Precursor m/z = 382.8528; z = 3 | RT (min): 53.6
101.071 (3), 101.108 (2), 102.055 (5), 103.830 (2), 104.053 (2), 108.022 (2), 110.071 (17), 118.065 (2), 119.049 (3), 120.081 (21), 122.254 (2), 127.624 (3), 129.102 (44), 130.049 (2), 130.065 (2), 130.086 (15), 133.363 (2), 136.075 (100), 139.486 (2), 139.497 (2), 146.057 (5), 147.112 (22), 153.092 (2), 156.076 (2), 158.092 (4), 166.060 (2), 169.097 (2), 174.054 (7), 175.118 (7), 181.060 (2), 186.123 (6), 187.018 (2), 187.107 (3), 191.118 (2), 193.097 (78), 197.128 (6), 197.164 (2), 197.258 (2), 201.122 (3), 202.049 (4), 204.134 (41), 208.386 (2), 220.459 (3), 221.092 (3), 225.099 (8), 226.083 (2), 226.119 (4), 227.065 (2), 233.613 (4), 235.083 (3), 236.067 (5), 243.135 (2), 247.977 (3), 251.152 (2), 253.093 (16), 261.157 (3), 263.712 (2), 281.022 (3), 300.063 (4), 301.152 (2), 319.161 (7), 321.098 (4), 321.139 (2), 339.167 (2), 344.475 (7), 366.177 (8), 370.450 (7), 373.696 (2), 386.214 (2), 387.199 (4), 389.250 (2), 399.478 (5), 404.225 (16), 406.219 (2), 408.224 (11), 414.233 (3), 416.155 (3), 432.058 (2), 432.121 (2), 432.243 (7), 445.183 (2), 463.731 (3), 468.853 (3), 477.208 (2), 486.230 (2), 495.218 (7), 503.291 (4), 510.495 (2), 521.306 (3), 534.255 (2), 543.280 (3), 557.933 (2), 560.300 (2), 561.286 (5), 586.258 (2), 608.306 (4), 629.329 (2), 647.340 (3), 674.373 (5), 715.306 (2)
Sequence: GYDHLELN(deam)GK
Chance of being right: 99%
Lower-ranked matches: -
PTMs: deamidation on N8
Mass error: +1.1 ppm
Intensity explained: 64%
Cleavages seen: 8 of 9
Protein match: Alanine--tRNA ligase (alaS, Q8X3W8)
Assigned peaks: 147.112 y(1), 204.134 y(2), 319.161 y(3), 432.243 y(4), 561.286 y(5), 674.373 y(6), 406.219 y(7)(2+), 463.731 y(8)(2+), 221.092 b(2), 586.258 b(5), 715.306 b(6), 129.102 y(1)-H2O, 130.086 y(1)-NH3, 186.123 y(2)-H2O, 187.107 y(2)-NH3, 301.152 y(3)-H2O, 414.233 y(4)-H2O, 543.280 y(5)-H2O, 193.097 a(2), 225.099 internal DH-CO, 243.135 internal LE, 251.152 internal HL, 253.093 internal DH, 366.177 internal DHL, 416.155 internal YDH, 495.218 internal DHLE, 101.108 imm. K, 102.055 imm. E, 110.071 imm. H, 136.075 imm. Y

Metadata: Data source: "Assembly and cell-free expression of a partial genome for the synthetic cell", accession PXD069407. Sample conditions: material: cell-free expression reaction (PURE system); time: 16 h at 37 °C; extract: tryptic digest. The digest was prepared with trypsin. The mass spectrometer used for acquisition was Q Exactive.